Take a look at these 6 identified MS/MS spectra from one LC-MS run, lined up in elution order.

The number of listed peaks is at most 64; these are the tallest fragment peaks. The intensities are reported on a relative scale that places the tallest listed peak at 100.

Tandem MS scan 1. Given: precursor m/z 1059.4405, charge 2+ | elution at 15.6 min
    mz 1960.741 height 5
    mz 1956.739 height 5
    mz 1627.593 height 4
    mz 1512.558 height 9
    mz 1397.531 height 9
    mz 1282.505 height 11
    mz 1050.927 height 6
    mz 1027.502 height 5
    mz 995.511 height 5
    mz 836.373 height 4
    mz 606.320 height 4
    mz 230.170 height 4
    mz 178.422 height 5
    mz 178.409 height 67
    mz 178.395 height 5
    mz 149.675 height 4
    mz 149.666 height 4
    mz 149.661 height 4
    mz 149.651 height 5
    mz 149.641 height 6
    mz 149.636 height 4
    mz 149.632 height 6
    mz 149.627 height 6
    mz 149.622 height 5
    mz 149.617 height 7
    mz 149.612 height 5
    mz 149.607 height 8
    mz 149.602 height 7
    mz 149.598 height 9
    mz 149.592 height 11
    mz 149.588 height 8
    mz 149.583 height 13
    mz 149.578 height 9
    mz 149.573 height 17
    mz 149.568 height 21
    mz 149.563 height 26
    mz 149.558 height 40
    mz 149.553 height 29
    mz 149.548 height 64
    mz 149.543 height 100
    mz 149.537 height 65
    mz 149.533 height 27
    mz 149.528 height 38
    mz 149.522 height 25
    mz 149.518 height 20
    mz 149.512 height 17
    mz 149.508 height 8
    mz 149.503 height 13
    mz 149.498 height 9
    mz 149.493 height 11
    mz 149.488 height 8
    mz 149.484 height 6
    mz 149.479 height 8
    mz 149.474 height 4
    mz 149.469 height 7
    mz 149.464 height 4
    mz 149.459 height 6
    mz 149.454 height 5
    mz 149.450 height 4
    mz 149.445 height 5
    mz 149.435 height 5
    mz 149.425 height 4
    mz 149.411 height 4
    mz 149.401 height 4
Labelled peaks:
- b2+, 606.320
- b4+, 836.373
- precursor-NH3++, 1050.927
- y10+, 1282.505
- y11+, 1397.531
- y12+, 1512.558
- y13+, 1627.593
Call: [+304.2071]-WDDDC[+57.0215]NTC[+57.0215]QC[+57.0215]LNGR
Estimated confidence: 90%
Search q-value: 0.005

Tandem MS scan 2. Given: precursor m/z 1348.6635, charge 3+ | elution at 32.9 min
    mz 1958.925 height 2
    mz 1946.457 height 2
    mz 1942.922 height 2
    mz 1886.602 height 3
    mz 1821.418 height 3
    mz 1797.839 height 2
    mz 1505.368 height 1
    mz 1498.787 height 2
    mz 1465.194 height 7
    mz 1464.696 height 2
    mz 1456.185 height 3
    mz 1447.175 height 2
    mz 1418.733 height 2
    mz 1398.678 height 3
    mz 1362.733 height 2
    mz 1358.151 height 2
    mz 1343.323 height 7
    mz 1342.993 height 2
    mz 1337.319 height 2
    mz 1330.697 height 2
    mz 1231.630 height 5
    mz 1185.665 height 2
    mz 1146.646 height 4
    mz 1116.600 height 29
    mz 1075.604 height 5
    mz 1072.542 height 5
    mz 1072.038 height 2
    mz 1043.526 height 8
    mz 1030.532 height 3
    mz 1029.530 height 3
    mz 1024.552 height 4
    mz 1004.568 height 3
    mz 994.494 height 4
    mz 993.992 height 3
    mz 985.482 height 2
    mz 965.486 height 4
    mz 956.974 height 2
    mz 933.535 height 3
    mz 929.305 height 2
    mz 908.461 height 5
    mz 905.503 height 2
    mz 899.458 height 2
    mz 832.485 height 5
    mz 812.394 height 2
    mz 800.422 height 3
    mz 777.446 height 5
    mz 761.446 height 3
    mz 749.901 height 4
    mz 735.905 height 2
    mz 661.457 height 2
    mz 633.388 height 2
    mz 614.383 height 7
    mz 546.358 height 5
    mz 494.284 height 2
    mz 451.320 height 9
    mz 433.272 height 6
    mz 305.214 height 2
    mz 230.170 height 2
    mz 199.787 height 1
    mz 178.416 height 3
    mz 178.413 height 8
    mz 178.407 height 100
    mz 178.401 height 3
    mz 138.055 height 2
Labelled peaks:
- cleaved tag, 305.214
- b1+, 433.272
- y1+, 451.320
- b2+, 546.358
- y2+, 614.383
- b3+, 633.388
- b12++, 749.901
- b4+, 761.446
- y3+, 777.446
- b13++, 800.422
- b5+, 832.485
- b15-H2O++, 899.458
- y4+, 905.503
- b15++, 908.461
- b6+, 933.535
- b16-NH3++, 956.974
- b16++, 965.486
- b17-NH3++, 985.482
- b17++, 993.992
- b17++ iso1, 994.494
- b7+, 1004.568
- b18++, 1043.526
- b19++, 1072.038
- b8+, 1075.604
- y6+, 1116.600
- b9+, 1146.646
- y7+, 1231.630
- y8+, 1330.697
- precursor-NH3+++, 1342.993
- precursor-NH3+++ iso1, 1343.323
- b26-NH3++, 1456.185
- b26++, 1464.696
- b26++ iso1, 1465.194
- b12+, 1498.787
- y31-NH3++, 1797.839
- y14+, 1958.925
Call: [+304.2071]-QLSQATAAATNHTTDNGVGPEEESVDPNQYYK[+304.2071]
Estimated confidence: 99%
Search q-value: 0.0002

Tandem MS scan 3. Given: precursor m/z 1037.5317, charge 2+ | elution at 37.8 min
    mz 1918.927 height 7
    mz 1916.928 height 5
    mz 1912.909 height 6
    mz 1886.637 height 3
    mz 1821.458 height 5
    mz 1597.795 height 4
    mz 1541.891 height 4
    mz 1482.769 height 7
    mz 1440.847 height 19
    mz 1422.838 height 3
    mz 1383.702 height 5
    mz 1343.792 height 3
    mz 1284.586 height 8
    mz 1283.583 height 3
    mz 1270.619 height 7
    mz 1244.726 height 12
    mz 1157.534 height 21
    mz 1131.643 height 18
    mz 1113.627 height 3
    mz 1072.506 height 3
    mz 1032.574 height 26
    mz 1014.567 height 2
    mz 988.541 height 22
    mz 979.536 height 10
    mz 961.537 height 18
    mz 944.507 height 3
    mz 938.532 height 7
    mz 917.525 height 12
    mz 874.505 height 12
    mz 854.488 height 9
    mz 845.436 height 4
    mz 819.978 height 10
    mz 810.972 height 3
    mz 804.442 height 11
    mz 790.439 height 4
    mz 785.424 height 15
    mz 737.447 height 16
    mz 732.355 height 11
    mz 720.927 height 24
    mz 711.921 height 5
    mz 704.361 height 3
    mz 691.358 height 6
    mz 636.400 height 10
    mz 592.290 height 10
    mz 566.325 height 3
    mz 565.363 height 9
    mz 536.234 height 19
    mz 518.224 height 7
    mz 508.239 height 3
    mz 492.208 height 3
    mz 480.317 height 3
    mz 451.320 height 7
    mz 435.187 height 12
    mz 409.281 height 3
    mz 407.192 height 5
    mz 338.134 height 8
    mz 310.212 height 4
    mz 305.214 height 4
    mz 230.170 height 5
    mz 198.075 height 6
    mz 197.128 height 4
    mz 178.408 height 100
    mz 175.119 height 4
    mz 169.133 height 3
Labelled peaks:
- y1+, 175.119
- cleaved tag, 305.214
- b3+, 592.290
- b4+, 691.358
- y7+, 785.424
- b5+, 804.442
- b6+, 917.525
- y10+, 1157.534
- y11+, 1270.619
- y12+, 1383.702
- y13+, 1482.769
- y14+, 1597.795
Call: [+304.2071]-GDDVLLPC[+57.0215]DQPSNLAR
Estimated confidence: 99%
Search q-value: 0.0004

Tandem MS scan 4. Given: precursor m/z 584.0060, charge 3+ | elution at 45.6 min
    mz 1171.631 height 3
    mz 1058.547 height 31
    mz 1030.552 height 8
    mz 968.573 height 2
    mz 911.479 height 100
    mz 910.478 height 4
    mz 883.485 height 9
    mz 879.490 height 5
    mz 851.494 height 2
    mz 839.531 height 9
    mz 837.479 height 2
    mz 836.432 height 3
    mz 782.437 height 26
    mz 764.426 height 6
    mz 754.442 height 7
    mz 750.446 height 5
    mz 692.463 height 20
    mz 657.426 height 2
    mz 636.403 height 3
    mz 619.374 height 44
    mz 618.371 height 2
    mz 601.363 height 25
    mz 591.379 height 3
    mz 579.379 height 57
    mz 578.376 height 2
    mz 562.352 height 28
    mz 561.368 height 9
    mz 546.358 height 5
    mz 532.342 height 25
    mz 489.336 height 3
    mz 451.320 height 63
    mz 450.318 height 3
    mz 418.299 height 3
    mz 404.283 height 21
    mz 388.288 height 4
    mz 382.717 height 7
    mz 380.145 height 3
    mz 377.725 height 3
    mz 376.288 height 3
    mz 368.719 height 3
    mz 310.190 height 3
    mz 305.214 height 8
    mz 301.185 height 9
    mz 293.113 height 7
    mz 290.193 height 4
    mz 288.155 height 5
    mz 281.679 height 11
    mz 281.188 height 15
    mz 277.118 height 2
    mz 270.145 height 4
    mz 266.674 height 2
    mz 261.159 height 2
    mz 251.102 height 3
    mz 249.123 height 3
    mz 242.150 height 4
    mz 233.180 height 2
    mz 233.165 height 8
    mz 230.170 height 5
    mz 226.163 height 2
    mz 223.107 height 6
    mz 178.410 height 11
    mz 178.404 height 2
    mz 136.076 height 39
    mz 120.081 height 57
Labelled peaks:
- imm F, 120.081
- imm Y, 136.076
- internal SY-CO, 223.107
- y1++, 226.163
- internal FL-CO, 233.165
- internal LQ, 242.150
- internal EF-CO, 249.123
- internal SY, 251.102
- internal FL, 261.159
- internal EF, 277.118
- y2-NH3++, 281.679
- y2++, 290.193
- internal YE, 293.113
- cleaved tag, 305.214
- a1+, 376.288
- internal SYE, 380.145
- b1+, 404.283
- y1+, 451.320
- b2+, 532.342
- y2-H2O+, 561.368
- y2-NH3+, 562.352
- y2+, 579.379
- a3+, 591.379
- b3-H2O+, 601.363
- b3+, 619.374
- y3+, 692.463
- a4+, 754.442
- b4-H2O+, 764.426
- b4+, 782.437
- y4+, 839.531
- a5+, 883.485
- b5+, 911.479
- y5+, 968.573
- a6+, 1030.552
- b6+, 1058.547
- b7+, 1171.631
Call: [+304.2071]-VQSYEFLQK[+304.2071]
Estimated confidence: 99%
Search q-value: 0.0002

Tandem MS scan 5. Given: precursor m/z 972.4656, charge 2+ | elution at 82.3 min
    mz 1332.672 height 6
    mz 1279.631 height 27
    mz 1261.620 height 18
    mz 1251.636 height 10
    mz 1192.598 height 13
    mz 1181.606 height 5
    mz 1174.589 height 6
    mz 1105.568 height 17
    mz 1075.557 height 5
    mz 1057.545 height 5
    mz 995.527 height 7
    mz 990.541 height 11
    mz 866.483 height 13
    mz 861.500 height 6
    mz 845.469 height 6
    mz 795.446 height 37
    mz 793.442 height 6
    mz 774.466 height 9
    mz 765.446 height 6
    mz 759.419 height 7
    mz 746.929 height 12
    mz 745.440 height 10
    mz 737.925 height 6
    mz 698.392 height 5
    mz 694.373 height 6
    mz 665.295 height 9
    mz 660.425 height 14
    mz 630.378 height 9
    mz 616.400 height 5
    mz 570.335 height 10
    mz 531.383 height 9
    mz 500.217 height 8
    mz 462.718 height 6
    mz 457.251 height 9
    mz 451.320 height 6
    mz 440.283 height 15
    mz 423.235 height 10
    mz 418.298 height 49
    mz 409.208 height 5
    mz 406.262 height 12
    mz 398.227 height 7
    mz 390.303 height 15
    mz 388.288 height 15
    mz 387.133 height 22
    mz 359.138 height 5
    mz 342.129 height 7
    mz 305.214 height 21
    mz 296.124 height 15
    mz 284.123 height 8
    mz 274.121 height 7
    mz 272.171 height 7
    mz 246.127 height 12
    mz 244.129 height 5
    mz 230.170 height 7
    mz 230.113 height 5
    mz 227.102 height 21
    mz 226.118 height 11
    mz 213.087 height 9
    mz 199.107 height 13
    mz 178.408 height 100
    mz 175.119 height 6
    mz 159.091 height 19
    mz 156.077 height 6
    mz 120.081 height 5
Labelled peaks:
- imm F, 120.081
- cleaved tag, 305.214
- internal PEC[+57.0215], 387.133
- a1+, 390.303
- b1+, 418.298
- internal PEC[+57.0215]L, 500.217
- b2+, 531.383
- b3+, 660.425
- y5+, 665.295
- b4+, 774.466
- b5+, 861.500
- b6+, 990.541
- b7+, 1105.568
- b8-H2O+, 1174.589
- b8+, 1192.598
- a9+, 1251.636
- b9-H2O+, 1261.620
- b9+, 1279.631
Call: [+304.2071]-ILENSEDSSPEC[+57.0215]LF
Estimated confidence: 99%
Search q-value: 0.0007

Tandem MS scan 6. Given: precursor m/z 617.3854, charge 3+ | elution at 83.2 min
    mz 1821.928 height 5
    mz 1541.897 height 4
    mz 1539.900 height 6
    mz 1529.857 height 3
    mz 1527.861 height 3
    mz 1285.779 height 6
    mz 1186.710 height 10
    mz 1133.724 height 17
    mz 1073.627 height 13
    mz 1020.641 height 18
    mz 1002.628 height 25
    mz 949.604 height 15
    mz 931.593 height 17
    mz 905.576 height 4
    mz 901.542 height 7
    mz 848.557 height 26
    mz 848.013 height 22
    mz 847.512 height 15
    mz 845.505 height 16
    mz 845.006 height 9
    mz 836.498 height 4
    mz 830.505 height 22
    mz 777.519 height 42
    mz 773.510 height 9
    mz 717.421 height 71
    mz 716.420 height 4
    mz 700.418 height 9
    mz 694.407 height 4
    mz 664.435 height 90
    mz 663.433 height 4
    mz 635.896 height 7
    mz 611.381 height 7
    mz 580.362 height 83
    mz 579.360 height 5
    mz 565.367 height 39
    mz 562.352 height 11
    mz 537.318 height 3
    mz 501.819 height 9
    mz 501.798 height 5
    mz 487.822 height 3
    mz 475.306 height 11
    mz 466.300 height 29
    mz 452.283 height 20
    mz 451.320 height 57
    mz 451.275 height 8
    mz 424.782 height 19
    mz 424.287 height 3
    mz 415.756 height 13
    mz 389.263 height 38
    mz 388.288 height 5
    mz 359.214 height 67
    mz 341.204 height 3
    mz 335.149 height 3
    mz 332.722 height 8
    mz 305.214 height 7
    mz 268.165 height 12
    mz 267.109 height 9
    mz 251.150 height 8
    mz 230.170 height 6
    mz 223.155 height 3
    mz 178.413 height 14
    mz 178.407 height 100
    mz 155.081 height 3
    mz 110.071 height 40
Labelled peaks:
- imm H, 110.071
- internal LH-CO, 223.155
- internal LH, 251.150
- internal HE, 267.109
- cleaved tag, 305.214
- y3++, 359.214
- y4++, 415.756
- a1+, 424.287
- y5++, 451.275
- y1+, 451.320
- b1+, 452.283
- y6++, 501.798
- y7++, 537.318
- y2-H2O+, 562.352
- b2+, 565.367
- y2+, 580.362
- precursor-H2O+++, 611.381
- b9++, 635.896
- b3+, 664.435
- b10++, 700.418
- y3+, 717.421
- b4+, 777.519
- y4+, 830.505
- b5+, 848.557
- y5+, 901.542
- b6-H2O+, 931.593
- b6+, 949.604
- b7-H2O+, 1002.628
- b7+, 1020.641
- y7+, 1073.627
- b8+, 1133.724
- y8+, 1186.710
- y9+, 1285.779
Call: [+304.2071]-FIVLATALHEK[+304.2071]
Estimated confidence: 99%
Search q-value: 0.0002

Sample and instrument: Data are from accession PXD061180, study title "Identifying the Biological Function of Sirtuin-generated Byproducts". The sample was sourced from Homo sapiens. enzyme=trypsin. MS/MS on Orbitrap Fusion Lumos, fragmentation by HCD.